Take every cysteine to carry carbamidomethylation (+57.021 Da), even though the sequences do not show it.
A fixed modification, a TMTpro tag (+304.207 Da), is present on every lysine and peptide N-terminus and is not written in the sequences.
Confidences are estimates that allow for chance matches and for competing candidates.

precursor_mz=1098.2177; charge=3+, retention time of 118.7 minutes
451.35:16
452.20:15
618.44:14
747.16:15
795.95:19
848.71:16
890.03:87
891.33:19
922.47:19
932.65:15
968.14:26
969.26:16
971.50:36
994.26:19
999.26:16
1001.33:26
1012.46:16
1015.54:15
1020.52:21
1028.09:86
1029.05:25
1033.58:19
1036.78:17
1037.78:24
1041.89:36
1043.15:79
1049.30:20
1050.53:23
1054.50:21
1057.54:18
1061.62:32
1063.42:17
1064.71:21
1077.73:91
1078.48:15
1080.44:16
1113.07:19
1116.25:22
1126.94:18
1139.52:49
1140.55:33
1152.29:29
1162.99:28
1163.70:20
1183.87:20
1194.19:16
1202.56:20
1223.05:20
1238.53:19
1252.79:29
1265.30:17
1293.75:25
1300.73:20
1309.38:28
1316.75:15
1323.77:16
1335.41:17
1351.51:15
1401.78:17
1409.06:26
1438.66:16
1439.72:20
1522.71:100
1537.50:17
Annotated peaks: 890.03 [b15(2+)], 922.47 [b6], 971.50 [b16(2+)], 1028.09 [b17(2+)], 1033.58 [b8-17], 1050.53 [b8], 1077.73 [b18(2+)], 1139.52 [y10], 1140.55 [y10 isotope], 1162.99 [b20(2+)], 1163.70 [b9], 1238.53 [y11], 1300.73 [b22(2+)], 1351.51 [y12], 1409.06 [b24(2+)], 1522.71 [b26(2+)]
ID: FQSAAIGALQEASEAYLVGLFEDTNLCA
Certainty: highly likely
Modifications: only the fixed ones
Formula: C140[13C]7H227N33[15N]2O48S
Calculated mass: 3291.6294 Da
Mass error: +0.6 ppm
Matched intensity: 40%
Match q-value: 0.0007
Protein's organism: Homo sapiens
Order not shown by the fragments: F1-I6, G7-A8, Q10-A15, G19-L20, F21-E22, D23-T24, N25-L26, C27-A28

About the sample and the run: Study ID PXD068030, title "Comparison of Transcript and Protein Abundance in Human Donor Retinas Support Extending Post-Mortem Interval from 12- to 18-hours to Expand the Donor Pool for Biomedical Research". Material from Homo sapiens was analysed. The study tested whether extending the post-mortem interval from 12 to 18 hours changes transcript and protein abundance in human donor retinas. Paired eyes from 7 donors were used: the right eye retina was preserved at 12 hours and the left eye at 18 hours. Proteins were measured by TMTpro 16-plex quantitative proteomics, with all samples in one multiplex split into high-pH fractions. For digestion, trypsin was used. Instrument used: Orbitrap Eclipse. Fragmentation used: CID. Low-resolution MS/MS; allow 0.5 m/z on fragment masses.